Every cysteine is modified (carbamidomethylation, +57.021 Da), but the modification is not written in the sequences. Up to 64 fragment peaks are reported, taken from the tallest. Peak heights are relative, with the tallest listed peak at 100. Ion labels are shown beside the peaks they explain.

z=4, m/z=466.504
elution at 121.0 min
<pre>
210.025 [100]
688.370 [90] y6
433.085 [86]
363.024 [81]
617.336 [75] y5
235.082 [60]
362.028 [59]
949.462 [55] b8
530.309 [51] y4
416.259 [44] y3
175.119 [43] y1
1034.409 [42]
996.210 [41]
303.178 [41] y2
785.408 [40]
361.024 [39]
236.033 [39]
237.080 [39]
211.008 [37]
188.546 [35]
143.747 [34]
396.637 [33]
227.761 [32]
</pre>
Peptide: QKESSELFIIASNLQR
Reliability: 90%
Modifications: none
Elemental formula: C81H135N23O27
Calculated monoisotopic mass: 1861.9898 Da
Explained intensity: 33%
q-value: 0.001
Order not shown by the fragments: Q1-F8

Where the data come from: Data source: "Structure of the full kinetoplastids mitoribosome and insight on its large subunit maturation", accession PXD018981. Species listed for the study: Leishmania tarentolae and Trypanosoma cruzi cruzi. For digestion, trypsin was used. The measurements were made on Q Exactive.